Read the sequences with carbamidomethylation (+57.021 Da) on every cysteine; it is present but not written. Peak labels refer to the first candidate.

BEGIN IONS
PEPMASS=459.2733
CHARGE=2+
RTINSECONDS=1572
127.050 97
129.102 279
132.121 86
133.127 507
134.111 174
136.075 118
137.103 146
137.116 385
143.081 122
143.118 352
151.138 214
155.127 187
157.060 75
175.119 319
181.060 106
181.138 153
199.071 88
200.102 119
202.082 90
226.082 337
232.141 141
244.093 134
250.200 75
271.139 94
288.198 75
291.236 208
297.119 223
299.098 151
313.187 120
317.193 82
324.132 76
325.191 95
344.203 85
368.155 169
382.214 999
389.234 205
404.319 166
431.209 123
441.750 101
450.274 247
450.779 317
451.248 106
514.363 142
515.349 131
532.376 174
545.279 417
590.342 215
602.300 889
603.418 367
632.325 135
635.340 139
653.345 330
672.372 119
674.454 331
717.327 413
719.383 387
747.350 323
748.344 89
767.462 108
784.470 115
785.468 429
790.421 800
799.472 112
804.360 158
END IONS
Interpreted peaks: 155.13 [y1 +K(+8)], 291.24 [y2 +K(+8)], 404.32 [y3 +L], 532.38 [y4 +Q], 603.42 [y5 +A], 674.45 [y6 +A], 244.09 [b2 +EN], 382.21 [b7²⁺], 137.12 [y1-H2O], 515.35 [y4-NH3], 226.08 [b2-H2O], 297.12 [b3-H2O], 368.16 [b4-H2O], 271.14 [internal AAQ], 313.19 [internal AQL]
Match: ENAAQLK(+8)K(+8) (prob. 99%)
Modified residues: a heavy SILAC label on K7 and a heavy SILAC label on K8; Elemental formula: C26[13C]12H68N8[15N]4O13; Calculated mass: 916.5313 Da; Error: +0.8 ppm; Intensity explained: 28%; Cleavages seen: 6 of 7; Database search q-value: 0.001; From protein: TBC1 domain family member 10B (TBC1D10B, Q4KMP7); Residues: 613-620; Species: Homo sapiens; Precursor neutral mass: 916.532 Da; Order taken from the database: E1-N2

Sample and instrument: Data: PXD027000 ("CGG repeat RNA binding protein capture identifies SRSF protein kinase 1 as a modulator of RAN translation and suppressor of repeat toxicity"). The sample was sourced from Homo sapiens. Triplex SILAC HEK293T, PP7-tagged RNA baits captured with PCP-3xFLAG on M2 FLAG beads; on-bead DTT reduction and trypsin digestion; 50 cm PepMap C18 nano-LC, 180 min gradient; Orbitrap Fusion. The sample: strain: HEK293T; material: cells; extract: FLAG pull-down of PP7-tagged RNA. Digestion enzyme: trypsin. Acquisition: HCD on Orbitrap Fusion.